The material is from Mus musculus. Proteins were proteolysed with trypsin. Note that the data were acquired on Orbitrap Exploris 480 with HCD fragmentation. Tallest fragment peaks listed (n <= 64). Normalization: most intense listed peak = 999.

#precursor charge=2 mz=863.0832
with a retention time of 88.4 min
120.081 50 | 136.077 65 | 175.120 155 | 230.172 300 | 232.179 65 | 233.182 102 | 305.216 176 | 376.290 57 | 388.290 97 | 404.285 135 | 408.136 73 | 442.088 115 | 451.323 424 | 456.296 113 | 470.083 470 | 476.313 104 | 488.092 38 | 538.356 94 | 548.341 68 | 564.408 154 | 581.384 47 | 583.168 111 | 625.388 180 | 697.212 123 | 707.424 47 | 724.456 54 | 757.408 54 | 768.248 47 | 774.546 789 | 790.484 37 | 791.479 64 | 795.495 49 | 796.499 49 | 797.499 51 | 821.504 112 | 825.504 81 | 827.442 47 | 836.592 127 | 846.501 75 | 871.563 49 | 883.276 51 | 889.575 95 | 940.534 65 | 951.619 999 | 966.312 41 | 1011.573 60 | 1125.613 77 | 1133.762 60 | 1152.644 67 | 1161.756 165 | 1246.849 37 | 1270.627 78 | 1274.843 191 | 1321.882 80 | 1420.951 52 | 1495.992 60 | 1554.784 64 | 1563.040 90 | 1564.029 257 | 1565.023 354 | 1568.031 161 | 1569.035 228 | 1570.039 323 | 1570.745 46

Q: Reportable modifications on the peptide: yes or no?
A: Yes, the peptide is modified: a TMTpro tag on the N-terminus, a TMTpro tag on K2 and a TMTpro tag on K7.

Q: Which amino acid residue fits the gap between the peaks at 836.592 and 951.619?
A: The observed gap, 115.027, agrees with the residue mass of aspartate (D), 115.027.

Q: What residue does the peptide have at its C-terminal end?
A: Lysine, written K.

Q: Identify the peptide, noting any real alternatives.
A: [TMTpro]-VK[TMTpro]DPLIK[TMTpro]
Confidence: fairly confident
Could also be: none

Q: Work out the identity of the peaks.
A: 305.216 [cleaved tag], 376.290 [a1], 404.285 [b1], 451.323 [y1], 564.408 [y2], 581.384 [b5(2+)], 774.546 [y4], 836.592 [b2], 871.563 [y5-18], 889.575 [y5], 951.619 [b3], 1133.762 [a5], 1161.756 [b5], 1246.849 [a6], 1274.843 [b6], 1321.882 [y6]

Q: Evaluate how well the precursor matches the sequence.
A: The calculated m/z comes out at 863.0764, for an error of +7.9 ppm.

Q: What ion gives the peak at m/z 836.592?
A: The ion b2 accounts for m/z 836.592: the first 2 residues (VK), charge 1+.

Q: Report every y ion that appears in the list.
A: y1, y2, y4, y5 and y6.